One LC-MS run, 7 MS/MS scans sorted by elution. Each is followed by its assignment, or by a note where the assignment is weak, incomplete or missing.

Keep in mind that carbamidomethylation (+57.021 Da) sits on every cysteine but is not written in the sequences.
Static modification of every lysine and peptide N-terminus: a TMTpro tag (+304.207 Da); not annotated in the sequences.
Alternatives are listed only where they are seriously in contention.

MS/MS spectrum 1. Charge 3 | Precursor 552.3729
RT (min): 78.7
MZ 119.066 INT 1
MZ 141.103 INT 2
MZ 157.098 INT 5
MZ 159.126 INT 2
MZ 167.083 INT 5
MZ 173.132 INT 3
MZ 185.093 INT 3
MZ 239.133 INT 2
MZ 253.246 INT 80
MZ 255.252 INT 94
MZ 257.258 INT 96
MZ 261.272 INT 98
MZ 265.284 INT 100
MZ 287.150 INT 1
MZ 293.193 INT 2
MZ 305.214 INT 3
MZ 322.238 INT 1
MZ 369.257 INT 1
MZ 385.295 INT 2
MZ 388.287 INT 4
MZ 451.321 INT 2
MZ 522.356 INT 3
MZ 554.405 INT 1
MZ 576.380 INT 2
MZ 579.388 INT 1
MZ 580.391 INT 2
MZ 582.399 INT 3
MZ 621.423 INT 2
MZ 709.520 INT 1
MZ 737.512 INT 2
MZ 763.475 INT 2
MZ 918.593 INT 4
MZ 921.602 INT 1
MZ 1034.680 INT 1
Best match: KPSLVAK
Match probability: 0.90
Matched peaks: cleaved tag at 305.214 | b1++ at 369.257 | y1 at 451.321 | y2 at 522.356 | y3 at 621.423 | a1 at 709.520 | b1 at 737.512 | y6 at 918.593 | b3 at 921.602 | b4 at 1034.680

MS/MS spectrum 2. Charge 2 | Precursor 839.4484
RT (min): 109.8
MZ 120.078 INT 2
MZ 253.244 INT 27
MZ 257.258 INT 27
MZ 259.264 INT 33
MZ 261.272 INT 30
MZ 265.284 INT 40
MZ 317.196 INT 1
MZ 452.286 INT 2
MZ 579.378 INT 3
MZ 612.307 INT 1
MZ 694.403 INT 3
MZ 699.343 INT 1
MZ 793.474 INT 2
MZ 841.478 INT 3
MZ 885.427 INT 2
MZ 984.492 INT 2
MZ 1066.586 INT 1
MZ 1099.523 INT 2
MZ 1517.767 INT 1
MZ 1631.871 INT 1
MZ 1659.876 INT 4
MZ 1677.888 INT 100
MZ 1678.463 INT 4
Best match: FCSWVDQK
Match probability: 0.90
Matched peaks: F immonium at 120.078 | b1 at 452.286 | y2 at 579.378 | b2 at 612.307 | y3 at 694.403 | b3 at 699.343 | y4 at 793.474 | b4 at 885.427 | b5 at 984.492 | y6 at 1066.586 | b6 at 1099.523 | p at 1677.888

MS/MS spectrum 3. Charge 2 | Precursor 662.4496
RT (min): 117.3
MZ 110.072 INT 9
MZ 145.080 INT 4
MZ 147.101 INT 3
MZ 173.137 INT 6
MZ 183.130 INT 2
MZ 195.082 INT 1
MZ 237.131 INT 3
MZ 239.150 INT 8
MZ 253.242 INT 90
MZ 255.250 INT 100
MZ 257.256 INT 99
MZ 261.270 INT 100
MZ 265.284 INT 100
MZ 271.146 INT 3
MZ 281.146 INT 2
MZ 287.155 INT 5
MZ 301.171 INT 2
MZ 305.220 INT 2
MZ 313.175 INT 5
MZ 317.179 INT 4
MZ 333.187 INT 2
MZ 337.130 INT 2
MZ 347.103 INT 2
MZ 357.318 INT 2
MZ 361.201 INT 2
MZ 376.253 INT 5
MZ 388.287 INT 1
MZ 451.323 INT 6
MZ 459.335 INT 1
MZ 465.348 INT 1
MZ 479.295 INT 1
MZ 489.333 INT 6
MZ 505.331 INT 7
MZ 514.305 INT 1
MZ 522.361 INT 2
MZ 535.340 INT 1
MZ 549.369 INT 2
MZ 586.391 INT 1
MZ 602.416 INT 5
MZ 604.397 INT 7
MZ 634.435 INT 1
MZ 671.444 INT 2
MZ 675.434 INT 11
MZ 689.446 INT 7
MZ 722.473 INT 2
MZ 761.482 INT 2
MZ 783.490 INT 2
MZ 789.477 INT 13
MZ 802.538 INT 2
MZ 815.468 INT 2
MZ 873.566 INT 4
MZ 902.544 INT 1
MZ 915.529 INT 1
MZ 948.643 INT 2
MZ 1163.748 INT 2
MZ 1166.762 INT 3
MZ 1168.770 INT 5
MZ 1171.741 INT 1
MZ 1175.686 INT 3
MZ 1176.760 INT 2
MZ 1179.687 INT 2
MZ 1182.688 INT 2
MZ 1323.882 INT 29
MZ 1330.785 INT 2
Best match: ALLSLAK
Match probability: 0.90
Matched peaks: b1 at 376.253 | y1 at 451.323 | b2 at 489.333 | y2-NH3 at 505.331 | y2 at 522.361 | b3 at 602.416 | b4-H2O at 671.444 | b4 at 689.446 | y4 at 722.473 | b5 at 802.538 | b6 at 873.566 | y6 at 948.643 | p at 1323.882

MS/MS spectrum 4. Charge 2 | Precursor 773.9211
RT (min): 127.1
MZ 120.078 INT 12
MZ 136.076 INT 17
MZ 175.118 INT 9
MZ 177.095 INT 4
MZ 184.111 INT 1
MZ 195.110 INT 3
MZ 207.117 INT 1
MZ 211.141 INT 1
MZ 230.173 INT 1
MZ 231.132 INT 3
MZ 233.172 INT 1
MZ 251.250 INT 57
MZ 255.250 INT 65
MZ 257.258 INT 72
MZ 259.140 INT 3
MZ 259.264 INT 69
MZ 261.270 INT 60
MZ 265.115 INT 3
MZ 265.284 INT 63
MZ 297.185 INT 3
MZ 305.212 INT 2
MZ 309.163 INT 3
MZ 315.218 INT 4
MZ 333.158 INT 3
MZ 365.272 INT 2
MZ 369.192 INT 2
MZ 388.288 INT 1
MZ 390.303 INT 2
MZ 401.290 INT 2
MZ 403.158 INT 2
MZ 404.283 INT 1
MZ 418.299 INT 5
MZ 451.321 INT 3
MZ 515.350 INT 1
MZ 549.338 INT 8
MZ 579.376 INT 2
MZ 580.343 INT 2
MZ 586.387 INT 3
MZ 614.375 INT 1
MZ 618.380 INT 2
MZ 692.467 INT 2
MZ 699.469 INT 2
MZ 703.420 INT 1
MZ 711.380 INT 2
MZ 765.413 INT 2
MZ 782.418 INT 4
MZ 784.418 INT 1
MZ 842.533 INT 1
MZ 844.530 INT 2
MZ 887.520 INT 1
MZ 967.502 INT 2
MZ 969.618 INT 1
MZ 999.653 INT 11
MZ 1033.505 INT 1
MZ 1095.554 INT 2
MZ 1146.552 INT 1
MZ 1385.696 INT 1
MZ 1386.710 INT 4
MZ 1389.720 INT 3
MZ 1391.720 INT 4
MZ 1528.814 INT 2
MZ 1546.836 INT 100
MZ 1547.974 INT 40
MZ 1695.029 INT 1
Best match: FQMAYSNLLR
Match probability: 0.90
Matched peaks: F immonium at 120.078 | Y immonium at 136.076 | y1 at 175.118 | cleaved tag at 305.212 | y3 at 401.290 | b2 at 580.343 | b3 at 711.380 | y6 at 765.413 | b4 at 782.418 | y8 at 967.502 | y9 at 1095.554 | b7 at 1146.552 | p at 1546.836

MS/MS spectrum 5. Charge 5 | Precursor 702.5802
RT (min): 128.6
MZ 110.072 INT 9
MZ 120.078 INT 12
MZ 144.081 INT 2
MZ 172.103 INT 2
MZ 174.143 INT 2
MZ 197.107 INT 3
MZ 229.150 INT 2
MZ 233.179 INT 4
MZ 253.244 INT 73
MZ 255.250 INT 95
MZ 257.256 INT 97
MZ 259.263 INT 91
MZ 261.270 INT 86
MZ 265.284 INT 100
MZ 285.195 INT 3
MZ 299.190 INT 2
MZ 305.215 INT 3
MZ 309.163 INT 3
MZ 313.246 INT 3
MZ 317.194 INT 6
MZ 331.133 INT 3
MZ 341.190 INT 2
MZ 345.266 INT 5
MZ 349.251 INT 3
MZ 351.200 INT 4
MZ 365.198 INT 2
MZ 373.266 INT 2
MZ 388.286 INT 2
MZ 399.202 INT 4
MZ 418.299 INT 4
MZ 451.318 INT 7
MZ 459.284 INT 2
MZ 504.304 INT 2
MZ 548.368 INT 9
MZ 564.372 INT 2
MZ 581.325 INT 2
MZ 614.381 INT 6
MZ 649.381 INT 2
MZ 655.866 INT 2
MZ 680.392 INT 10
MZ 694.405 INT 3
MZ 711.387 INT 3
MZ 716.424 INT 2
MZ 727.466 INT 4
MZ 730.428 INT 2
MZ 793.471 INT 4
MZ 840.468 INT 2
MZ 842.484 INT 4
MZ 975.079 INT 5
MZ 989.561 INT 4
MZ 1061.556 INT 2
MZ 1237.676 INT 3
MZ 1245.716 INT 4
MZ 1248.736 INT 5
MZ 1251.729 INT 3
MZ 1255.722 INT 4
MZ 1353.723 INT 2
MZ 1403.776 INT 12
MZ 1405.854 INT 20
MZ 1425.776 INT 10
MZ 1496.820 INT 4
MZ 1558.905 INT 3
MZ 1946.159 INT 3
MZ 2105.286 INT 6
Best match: GAAAQVQSHTVAAQAQALAAQAVAAAHAVQTHR
Match probability: 0.60
Matched peaks: H immonium at 110.072 | cleaved tag at 305.215 | b3 at 504.304 | y6 at 711.387 | y10 at 1061.556 | b10-H2O at 1237.676 | b12 at 1425.776 | b13 at 1496.820

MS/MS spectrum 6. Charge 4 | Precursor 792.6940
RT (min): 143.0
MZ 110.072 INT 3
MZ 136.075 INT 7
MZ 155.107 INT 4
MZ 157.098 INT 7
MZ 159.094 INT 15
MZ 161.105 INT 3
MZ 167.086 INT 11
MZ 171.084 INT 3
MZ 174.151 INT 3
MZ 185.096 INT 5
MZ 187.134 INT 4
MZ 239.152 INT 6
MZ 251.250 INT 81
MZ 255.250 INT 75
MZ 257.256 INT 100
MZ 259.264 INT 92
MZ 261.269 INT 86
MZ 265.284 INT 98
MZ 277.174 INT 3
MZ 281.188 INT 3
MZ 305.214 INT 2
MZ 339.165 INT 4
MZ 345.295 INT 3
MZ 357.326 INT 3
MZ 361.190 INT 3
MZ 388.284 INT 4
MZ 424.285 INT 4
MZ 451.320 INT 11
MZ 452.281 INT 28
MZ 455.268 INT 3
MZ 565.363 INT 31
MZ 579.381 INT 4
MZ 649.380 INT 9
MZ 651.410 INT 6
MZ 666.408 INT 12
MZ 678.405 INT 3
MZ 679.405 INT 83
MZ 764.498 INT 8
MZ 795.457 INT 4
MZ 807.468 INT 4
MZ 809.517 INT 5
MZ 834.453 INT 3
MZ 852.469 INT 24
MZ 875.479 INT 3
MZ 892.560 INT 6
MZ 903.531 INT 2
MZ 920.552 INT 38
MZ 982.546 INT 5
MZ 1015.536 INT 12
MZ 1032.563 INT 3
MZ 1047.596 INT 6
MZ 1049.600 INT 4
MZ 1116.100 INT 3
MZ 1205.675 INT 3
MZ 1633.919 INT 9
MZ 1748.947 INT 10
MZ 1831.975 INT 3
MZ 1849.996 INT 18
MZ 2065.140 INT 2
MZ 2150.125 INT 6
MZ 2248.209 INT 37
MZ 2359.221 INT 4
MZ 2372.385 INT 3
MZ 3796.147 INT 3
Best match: FINLQPSTLTDKWYGESQK
Match probability: 0.99
Matched peaks: Y immonium at 136.075 | W immonium at 159.094 | cleaved tag at 305.214 | a1 at 424.285 | y1 at 451.320 | b1 at 452.281 | b2 at 565.363 | y2 at 579.381 | y3-NH3 at 649.380 | a3 at 651.410 | y3 at 666.408 | b3 at 679.405 | y4 at 795.457 | y5-H2O at 834.453 | y5 at 852.469 | a5 at 892.560 | b5-NH3 at 903.531 | b5 at 920.552 | y6 at 1015.536 | y12++ at 1032.563 | y14-NH3++ at 1116.100 | b8 at 1205.675 | y8 at 1633.919 | y9 at 1748.947 | y10-H2O at 1831.975 | y10 at 1849.996 | y14 at 2248.209 | y15-NH3 at 2359.221

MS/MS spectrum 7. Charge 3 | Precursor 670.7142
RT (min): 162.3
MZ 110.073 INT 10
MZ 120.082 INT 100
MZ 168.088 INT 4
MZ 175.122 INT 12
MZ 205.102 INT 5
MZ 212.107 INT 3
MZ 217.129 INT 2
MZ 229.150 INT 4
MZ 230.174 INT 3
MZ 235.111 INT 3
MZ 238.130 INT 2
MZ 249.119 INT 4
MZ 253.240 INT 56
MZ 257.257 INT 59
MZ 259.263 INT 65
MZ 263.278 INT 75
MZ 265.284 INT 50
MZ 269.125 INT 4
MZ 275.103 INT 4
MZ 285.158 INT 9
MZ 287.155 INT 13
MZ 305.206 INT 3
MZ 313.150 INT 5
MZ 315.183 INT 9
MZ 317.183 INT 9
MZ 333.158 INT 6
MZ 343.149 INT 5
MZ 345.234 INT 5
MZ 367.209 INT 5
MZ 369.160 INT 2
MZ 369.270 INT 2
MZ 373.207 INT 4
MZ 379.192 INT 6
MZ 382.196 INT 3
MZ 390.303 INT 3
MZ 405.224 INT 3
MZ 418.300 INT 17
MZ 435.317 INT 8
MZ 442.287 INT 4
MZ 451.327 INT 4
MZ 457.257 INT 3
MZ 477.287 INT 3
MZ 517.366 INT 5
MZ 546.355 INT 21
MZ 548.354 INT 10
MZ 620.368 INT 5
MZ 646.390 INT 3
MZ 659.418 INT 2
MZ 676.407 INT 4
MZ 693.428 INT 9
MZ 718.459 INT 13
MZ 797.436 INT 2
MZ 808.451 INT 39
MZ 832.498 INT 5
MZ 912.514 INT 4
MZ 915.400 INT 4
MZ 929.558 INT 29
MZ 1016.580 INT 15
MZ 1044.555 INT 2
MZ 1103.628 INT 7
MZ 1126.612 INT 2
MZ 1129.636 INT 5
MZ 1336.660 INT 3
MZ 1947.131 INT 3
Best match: LQFDVSSPNGILLFR
Match probability: 0.99
Matched peaks: F immonium at 120.082 | y1 at 175.122 | int PNG at 269.125 | a1 at 390.303 | b1 at 418.300 | b2 at 546.355 | y4 at 548.354 | b3-NH3 at 676.407 | b3 at 693.428 | y6 at 718.459 | b4 at 808.451 | y7 at 832.498 | y8-NH3 at 912.514 | y8 at 929.558 | y9 at 1016.580 | y10 at 1103.628

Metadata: The sample was taken from Cricetulus griseus. Sample details: run type: fraction series; strain: CHO-K1 GS; material: cells; extract: tryptic peptides, high pH reversed-phase fraction; fraction: fraction 4. The peptides come from proteins digested with trypsin. Analysis was carried out on timsTOF Pro.